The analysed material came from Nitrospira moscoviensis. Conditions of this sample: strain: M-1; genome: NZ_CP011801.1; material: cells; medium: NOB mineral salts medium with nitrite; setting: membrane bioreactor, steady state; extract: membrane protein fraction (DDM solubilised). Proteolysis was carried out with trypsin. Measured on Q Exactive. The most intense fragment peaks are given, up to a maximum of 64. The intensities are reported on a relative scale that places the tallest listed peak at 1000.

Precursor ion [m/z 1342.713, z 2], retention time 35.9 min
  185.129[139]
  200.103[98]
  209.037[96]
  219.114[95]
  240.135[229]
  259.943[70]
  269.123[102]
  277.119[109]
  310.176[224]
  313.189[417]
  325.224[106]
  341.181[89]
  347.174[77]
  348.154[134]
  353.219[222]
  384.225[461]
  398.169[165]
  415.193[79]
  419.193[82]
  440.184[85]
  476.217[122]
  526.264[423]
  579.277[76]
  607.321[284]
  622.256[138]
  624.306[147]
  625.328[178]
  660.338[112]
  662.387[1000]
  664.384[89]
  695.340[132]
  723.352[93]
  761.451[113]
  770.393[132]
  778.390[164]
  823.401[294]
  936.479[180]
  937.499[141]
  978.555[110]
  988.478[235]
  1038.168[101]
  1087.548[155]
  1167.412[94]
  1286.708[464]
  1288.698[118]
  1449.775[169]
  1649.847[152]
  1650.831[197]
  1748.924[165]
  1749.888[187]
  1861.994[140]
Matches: {"AIQAFEYLVAEYPGNEKVPAALYK": 0.99}
Modifications: none
Chemical formula: C127H190N28O36
Matched intensity: 69%
Backbone bonds with an ion: 12 of 23
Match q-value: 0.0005
Precursor neutral mass: 2683.411 Da
Order taken from the database: A1-I2, F5-E6, A10-E11, P13-K17, P19-L22, Y23-K24
Explained peaks:
| m/z | ion |
|---|---|
| 662.387 | y6 |
| 1286.708 | y12 |
| 384.225 | b4 |
| 526.264 | internal PGNEK |
| 313.189 | b3 |
| 823.401 | b7 |
| 240.135 | internal PAA |
| 310.176 | y2 |
| 353.219 | internal PAAL |
| 936.479 | b8 |
| 625.328 | internal PGNEKV |
| 1449.775 | y13 |
| 1748.924 | y16 |
| 398.169 | internal PGNE |
| 1087.548 | b20-NH3++ |
| 1649.847 | y15 |
| 1861.994 | y17 |
| 185.129 | b2 |
| 348.154 | internal AFE |
| 476.217 | internal QAFE |
| 761.451 | y7 |
| 660.338 | b6 |
| 277.119 | internal FE |
| 325.224 | internal KVP |
| 269.123 | internal PGN |
| 200.103 | internal QA |
| 219.114 | internal AF |
| 440.184 | internal FEY |
| 347.174 | internal QAF |